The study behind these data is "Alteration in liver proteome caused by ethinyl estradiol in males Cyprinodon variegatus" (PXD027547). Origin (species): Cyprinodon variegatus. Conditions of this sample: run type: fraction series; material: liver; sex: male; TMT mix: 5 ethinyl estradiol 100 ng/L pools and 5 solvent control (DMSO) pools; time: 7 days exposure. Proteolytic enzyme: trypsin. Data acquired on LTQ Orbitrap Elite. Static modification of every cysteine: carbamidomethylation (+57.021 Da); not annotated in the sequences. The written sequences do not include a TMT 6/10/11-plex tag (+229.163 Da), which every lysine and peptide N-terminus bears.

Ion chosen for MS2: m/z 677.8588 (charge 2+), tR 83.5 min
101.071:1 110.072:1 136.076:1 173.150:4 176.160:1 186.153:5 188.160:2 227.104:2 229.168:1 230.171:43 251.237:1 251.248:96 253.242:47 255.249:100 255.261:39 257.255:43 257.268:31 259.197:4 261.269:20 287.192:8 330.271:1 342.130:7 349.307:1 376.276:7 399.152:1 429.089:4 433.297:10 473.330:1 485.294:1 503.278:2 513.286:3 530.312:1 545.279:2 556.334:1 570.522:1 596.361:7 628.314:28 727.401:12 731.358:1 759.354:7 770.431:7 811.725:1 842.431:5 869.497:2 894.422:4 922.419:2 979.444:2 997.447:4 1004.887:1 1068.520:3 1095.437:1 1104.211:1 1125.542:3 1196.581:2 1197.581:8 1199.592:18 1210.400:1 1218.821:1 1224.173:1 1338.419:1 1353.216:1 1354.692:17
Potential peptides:
1. GPEDMYGK (confidence 99%)
PTMs: only the fixed ones
Molecular formula: C54[13C]8H97N11[15N]2O18S
Error: +1.9 ppm
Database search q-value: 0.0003
What each peak is:
101.071 1 ?
110.072 1 ?
136.076 1 immonium Y
173.150 4 ?
176.160 1 ?
186.153 5 ?
188.160 2 ?
227.104 2 ?
229.168 1 ?
230.171 43 cleaved tag
251.237 1 ?
251.248 96 ?
253.242 47 ?
255.249 100 ?
255.261 39 ?
257.255 43 ?
257.268 31 ?
259.197 4 a1
261.269 20 ?
287.192 8 b1
330.271 1 ?
342.130 7 ?
349.307 1 ?
376.276 7 y1
399.152 1 ?
429.089 4 ?
433.297 10 y2
473.330 1 ?
485.294 1 a3
503.278 2 ?
513.286 3 b3
530.312 1 ?
545.279 2 ?
556.334 1 ?
570.522 1 ?
596.361 7 y3
628.314 28 b4
727.401 12 y4
731.358 1 a5
759.354 7 b5
770.431 7 ?
811.725 1 ?
842.431 5 y5
869.497 2 ?
894.422 4 a6
922.419 2 b6
979.444 2 b7
997.447 4 ?
1004.887 1 ?
1068.520 3 y7
1095.437 1 ?
1104.211 1 ?
1125.542 3 ?
1196.581 2 ?
1197.581 8 ?
1199.592 18 ?
1210.400 1 ?
1218.821 1 ?
1224.173 1 ?
1338.419 1 ?
1353.216 1 ?
1354.692 17 ?